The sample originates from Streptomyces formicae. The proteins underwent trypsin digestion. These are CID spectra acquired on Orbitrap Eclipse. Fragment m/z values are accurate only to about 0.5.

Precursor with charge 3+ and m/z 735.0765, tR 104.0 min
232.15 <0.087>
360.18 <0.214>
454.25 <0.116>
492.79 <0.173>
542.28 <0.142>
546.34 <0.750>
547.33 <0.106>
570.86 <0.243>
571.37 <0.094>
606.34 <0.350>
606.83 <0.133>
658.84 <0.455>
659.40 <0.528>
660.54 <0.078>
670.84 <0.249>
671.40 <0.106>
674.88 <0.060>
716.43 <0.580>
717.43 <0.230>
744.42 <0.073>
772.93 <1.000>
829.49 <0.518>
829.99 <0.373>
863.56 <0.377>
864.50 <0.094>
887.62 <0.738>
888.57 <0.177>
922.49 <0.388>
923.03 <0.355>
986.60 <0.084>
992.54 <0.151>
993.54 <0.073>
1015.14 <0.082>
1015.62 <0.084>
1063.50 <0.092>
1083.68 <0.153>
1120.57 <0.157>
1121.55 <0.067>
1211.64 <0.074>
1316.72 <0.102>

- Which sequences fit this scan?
  [TMTpro]-AAVLLDPVGAEFGLWQGR, probability 99%

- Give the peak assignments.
  772.93 = y14^2 or b13^2, 546.34 = y4, 887.62 = b6, 716.43 = y6, 659.40 = y5, 829.49 = y15^2 or b14^2, 658.84 = y12^2, 922.49 = b15^2, 863.56 = y7, 606.34 = b10^2, 670.84 = b11^2, 570.86 = b9^2, 717.43 = y6+i, 360.18 = y3, 888.57 = b6+i, 1120.57 = y10, 1083.68 = b8, 992.54 = y8, 547.33 = y4+i, 1316.72 = y12, 864.50 = y7+i, 1063.50 = y9, 232.15 = y2, 986.60 = b16^2, 1015.14 = b17^2, 660.54 = y5+i, 1211.64 = b10, 993.54 = y8+i, 744.42 = b12^2, 1121.55 = y10+i

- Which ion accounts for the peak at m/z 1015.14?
  Ion: b17^2. m/z: 1015.14. Corresponds to the first 17 residues (AAVLLDPVGAEFGLWQG), charge 2+.

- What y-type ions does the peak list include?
  y2, y3, y4, y5, y6, y7, y8, y9, y10 and y12.

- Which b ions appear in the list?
  b6, b8, b9, b10, b11, b12, b15, b16 and b17.